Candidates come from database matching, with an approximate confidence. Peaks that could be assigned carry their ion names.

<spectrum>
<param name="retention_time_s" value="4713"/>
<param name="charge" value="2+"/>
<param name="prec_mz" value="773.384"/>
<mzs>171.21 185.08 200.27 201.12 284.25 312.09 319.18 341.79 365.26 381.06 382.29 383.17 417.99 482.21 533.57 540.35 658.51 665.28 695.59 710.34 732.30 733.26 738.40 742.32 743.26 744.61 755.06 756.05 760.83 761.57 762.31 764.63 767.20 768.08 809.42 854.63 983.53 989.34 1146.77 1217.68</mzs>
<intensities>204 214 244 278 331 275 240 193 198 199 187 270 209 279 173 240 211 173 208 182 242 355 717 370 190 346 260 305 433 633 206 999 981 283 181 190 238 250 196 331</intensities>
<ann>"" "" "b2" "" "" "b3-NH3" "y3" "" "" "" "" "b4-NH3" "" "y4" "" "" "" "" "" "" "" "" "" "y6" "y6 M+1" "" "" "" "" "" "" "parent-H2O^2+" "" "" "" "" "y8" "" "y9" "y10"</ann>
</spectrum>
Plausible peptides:
#1 QAEAYLQFLYGDK 99%
Modifications: none
Chemical formula: C72H104N16O22
Monoisotopic mass: 1544.7511 Da
Share of listed intensity explained: 30%
Bonds covered: 7 of 12
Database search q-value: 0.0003
Precursor neutral mass: 1544.753 Da
Stretches of unproven order: Q1-A2, L6-Q7, F8-L9, G11-K13

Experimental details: The sample was taken from Methylorubrum extorquens PA1. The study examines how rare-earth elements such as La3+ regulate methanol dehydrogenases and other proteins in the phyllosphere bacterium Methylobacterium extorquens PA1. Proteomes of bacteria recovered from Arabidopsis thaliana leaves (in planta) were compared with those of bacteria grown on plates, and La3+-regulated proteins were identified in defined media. Experimental condition: strain: PA1; material: bacterial cells; setting: in planta (Arabidopsis thaliana phyllosphere). The proteins had been digested by trypsin. Mass spectrometer Orbitrap Fusion, fragmentation HCD. The fragment scans are low resolution (about ±0.5 m/z).